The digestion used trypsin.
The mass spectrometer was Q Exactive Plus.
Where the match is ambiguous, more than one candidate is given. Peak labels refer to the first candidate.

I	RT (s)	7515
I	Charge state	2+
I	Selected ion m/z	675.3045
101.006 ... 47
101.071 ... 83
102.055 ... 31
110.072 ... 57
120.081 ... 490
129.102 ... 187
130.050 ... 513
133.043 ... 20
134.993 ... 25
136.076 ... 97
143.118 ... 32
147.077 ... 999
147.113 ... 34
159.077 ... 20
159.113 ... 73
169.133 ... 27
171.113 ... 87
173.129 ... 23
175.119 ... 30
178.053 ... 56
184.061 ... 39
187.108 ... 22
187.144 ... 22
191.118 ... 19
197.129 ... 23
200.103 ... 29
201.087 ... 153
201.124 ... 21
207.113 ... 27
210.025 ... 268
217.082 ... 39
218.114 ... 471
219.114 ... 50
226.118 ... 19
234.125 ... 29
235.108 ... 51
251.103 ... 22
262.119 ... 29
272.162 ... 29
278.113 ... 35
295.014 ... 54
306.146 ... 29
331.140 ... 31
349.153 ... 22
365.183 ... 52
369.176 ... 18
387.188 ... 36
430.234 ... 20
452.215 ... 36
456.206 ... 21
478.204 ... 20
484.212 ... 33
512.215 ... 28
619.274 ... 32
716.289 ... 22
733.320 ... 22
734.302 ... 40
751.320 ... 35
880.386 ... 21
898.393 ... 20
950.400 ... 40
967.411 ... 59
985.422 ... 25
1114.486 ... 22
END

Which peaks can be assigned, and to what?
ion	m/z
y1 +Q	147.077
y2 +A	218.114
y3 +F	365.183
y4 +S	452.215
b2 +LG	171.113
b3 +T	272.162
b4 +D	387.188
b7 +SYN	751.320
b8 +F	898.393
b9 +S	985.422
y1-NH3	130.050
y2-H2O	200.103
y2-NH3	201.087
b4-H2O	369.176
b5-H2O	456.206
b6-H2O	619.274
b7-H2O	733.320
b7-NH3	734.302
b8-H2O	880.386
b9-H2O	967.411
b10-H2O	1114.486
a2	143.118
GT internal	159.077
FA-CO internal	191.118
FS-CO internal	207.113
TD internal	217.082
FA internal	219.114
NF-CO internal	234.125
FS internal	235.108
SY internal	251.103
NF internal	262.119
YN internal	278.113
SFA internal	306.146
NFS-H2O internal	331.140
NFS internal	349.153
SYNF internal	512.215
immonium Q	101.071
immonium F	120.081
immonium Y	136.076

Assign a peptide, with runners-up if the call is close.
LGTDSYNFSFAQ (very strong, 99%)